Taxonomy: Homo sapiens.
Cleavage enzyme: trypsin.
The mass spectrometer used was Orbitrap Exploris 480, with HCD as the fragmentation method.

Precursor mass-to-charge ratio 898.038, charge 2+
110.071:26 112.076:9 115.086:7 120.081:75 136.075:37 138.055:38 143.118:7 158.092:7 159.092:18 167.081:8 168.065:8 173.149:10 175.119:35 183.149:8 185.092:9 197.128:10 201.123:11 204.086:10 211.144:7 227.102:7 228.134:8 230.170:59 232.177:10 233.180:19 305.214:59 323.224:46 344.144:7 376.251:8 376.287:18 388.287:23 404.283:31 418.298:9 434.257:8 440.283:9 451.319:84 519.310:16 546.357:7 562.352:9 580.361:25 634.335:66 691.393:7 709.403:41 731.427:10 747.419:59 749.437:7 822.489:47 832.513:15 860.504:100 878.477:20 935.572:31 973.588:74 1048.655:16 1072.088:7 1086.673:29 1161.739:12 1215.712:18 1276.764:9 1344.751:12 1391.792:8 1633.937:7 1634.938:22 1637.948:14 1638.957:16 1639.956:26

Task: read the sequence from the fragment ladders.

Precursor: m/z 898.038; charge: 2+; neutral mass: 1794.061 Da.

Reading from the C-terminal end, the y series starts at water plus a proton (19.018):
y1 451.319: +432.301 = K(+304.21)
y2 580.361: +129.042 = E
y3 709.403: +129.042 = E
y4 822.489: +113.086 = L/I
y5 935.572: +113.083 = L/I
y6 1048.655: +113.083 = L/I
y7 1161.739: +113.084 = L/I
y8 1276.764: +115.025 = D
y9 1391.792: +115.028 = D
Subtracting the last y ion from MH+: 403.28 = V with the terminal +304.21

b ladder as read from the N-terminus, with a proton (1.007) as the base:
b1 404.283: +403.276 = V with the terminal +304.21
b2 519.310: +115.027 = D
b3 634.335: +115.025 = D
b4 747.419: +113.084 = L/I
b5 860.504: +113.085 = L/I
b6 973.588: +113.084 = L/I
b7 1086.673: +113.085 = L/I
b8 1215.712: +129.039 = E
b9 1344.751: +129.039 = E
Delta (MH+ - H2O - last b): 432.31 = K(+304.21)

The spectrum matches (+304.21)-VDDLLIIEEK(+304.21), whose calculated mass is 1794.064 Da. The masses do not tell L from I, so that choice is not read from the ladders.

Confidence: 99%
Fragment matches:
860.50,b5
451.32,y1
973.59,b6
634.34,b3
747.42,b4
305.21,cleaved tag
822.49,y4
709.40,y3
404.28,b1
935.57,y5
1086.67,b7
580.36,y2
1215.71,b8
376.29,a1
519.31,b2
1048.66,y6
832.51,a5
1161.74,y7
1344.75,b9
562.35,y2-H2O
1276.76,y8
1391.79,y9
691.39,y3-H2O
344.14,internal-DDL